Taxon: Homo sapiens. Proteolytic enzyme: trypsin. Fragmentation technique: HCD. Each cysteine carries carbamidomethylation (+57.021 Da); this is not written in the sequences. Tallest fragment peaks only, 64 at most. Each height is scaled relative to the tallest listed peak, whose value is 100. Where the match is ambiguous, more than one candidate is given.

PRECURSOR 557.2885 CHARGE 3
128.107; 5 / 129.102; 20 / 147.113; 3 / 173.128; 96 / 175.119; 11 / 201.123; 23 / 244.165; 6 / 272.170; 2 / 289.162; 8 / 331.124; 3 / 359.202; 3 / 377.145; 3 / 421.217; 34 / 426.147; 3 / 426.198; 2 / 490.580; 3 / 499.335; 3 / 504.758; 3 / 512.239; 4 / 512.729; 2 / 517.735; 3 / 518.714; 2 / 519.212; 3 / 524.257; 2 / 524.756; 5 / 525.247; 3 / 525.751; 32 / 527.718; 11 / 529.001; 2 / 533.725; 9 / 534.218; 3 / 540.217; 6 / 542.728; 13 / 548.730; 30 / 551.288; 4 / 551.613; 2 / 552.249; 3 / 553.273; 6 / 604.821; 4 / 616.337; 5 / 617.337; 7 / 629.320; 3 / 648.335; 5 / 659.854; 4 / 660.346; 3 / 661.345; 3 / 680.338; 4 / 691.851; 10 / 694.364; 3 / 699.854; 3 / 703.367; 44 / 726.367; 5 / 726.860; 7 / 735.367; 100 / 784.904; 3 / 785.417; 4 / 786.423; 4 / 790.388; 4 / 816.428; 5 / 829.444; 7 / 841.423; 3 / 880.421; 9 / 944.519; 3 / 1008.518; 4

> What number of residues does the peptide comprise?
Residue count: 15.

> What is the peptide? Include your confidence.
TVSSSSLKAEKETM(+15.99)R
Confidence: 99%

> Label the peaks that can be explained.
175.119 -> y1; 552.249 -> y4; 680.338 -> y5; 880.421 -> y7; 1008.518 -> y8; 504.758 -> y8²⁺; 604.821 -> y10²⁺; 648.335 -> y11²⁺; 691.851 -> y12²⁺; 735.367 -> y13²⁺; 490.580 -> y13³⁺; 784.904 -> y14²⁺; 201.123 -> b2; 359.202 -> y3-CH4SO; 616.337 -> y5-CH4SO; 944.519 -> y8-CH4SO; 659.854 -> y12-CH4SO²⁺; 703.367 -> y13-CH4SO²⁺; 726.367 -> y13-H2O²⁺; 726.860 -> y13-NH3²⁺; 173.128 -> a2; 551.288 -> precursor-H2O³⁺; 551.613 -> precursor-NH3³⁺